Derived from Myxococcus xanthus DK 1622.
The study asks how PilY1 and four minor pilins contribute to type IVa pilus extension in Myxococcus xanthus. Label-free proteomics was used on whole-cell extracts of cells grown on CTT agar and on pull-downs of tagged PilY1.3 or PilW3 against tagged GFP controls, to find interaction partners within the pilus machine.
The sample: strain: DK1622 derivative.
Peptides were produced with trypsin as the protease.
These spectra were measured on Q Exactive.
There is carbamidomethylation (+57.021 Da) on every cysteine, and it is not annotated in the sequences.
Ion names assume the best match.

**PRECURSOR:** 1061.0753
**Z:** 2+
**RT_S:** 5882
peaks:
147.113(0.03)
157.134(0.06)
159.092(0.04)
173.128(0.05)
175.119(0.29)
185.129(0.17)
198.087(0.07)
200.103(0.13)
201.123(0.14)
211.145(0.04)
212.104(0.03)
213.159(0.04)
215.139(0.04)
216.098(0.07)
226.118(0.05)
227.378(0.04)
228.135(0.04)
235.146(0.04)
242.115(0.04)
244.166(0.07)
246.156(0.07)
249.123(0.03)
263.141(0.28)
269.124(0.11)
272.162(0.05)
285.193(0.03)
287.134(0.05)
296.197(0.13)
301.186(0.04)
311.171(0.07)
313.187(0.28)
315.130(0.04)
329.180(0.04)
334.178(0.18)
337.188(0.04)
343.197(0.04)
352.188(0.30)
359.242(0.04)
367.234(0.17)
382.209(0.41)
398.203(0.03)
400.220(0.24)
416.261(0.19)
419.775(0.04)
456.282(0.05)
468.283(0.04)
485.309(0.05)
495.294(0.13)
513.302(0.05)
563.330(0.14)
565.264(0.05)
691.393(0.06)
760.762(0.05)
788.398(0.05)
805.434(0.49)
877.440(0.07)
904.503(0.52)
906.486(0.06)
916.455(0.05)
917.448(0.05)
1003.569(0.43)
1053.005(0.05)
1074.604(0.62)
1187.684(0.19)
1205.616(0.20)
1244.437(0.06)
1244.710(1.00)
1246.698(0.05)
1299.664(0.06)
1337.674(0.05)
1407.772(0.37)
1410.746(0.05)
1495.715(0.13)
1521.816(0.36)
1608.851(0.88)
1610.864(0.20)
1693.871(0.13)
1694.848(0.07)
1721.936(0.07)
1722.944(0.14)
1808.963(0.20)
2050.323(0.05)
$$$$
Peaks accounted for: 175.119 y1 +R, 246.156 y2 +A, 359.242 y3 +L, 416.261 y4 +G, 563.330 y5 +F, 691.393 y6 +Q, 805.434 y7 +N, 904.503 y8 +V, 1003.569 y9 +V, 1074.604 y10 +A, 1187.684 y11 +L, 1244.710 y12 +G, 1407.772 y13 +Y, 1521.816 y14 +N, 1608.851 y15 +S, 1721.936 y16 +I, 1808.963 y17 +S, 185.129 b2 +IA, 313.187 b3 +Q, 400.220 b4 +S, 513.302 b5 +I, 877.440 b8 +SNY, 788.398 y7-NH3, 382.209 b4-H2O, 495.294 b5-H2O, 916.455 b9-H2O, 157.134 a2, 285.193 a3, 485.309 a5, 173.128 SI-CO internal, 198.087 QS-H2O internal, 200.103 AQ internal, 201.123 SI internal, 216.098 QS internal, 269.124 AQS-H2O internal, 287.134 AQS internal, 311.171 QSI-H2O internal, 329.180 QSI internal, 334.178 YGL internal, 1722.944 y16 M+1
Candidates: {"IAQSISNYGLAVVNQFGLAR": "99%"}
Modifications: none
Formula: C95H153N27O28
Monoisotopic mass: 2120.1378 Da
Explained intensity: 74%
Cleavages seen: 18 of 19
From protein: Alpha-L-glutamate ligases, RimK family (MXAN_3061, Q1D7V4)
Organism: Myxococcus xanthus
Stretches of unproven order: I1-A2